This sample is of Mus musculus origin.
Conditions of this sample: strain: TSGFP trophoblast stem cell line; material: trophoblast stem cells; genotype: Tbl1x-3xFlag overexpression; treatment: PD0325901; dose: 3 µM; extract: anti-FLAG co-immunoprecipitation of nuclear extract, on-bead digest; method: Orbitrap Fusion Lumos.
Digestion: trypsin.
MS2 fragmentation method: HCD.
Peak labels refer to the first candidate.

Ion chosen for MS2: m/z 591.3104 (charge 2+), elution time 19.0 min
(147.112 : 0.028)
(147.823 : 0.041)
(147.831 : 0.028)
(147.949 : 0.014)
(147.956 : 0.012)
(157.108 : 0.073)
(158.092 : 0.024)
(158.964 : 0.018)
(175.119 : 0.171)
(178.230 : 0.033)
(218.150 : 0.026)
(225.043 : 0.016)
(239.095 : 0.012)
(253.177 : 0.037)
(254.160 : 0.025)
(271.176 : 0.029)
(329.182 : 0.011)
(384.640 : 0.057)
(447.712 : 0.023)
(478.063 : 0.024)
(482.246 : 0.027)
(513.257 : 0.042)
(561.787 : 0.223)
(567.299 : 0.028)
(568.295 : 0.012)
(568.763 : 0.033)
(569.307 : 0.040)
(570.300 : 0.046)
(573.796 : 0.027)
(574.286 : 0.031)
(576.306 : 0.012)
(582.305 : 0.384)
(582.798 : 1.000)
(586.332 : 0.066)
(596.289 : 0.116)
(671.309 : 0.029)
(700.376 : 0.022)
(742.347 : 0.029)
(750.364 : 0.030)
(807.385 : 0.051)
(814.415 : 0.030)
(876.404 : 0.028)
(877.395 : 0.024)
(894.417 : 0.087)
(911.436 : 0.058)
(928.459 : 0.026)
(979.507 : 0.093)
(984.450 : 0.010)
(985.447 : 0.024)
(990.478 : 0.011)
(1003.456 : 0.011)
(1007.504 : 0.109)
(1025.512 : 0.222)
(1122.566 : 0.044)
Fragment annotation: 175.119 [y1]; 586.332 [y6]; 700.376 [y7]; 814.415 [y8]; 928.459 [y9]; 1025.512 [y10]; 513.257 [y10^2+]; 254.160 [b2]; 482.246 [b4]; 596.289 [b5]; 750.364 [b7]; 807.385 [b8]; 894.417 [b9]; 447.712 [b9^2+]; 1007.504 [b10]; 157.108 [y1-H2O]; 158.092 [y1-NH3]; 271.176 [y2-NH3]; 569.307 [y6-NH3]; 911.436 [y9-NH3]; 876.404 [b9-H2O]; 877.395 [b9-NH3]; 990.478 [b10-NH3]; 568.295 [a5]; 979.507 [a10]; 582.305 [p-H2O^2+]; 582.798 [p-NH3^2+]
Ranking:
  RPNNNPGGSLR	99%
PTMs: none
Calculated monoisotopic mass: 1180.6061 Da
Error: +0.1 ppm
Share of listed intensity explained: 76%
Bond coverage: 9 of 10
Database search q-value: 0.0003
Observed mass: 1180.606 Da
Order taken from the database: P6-G7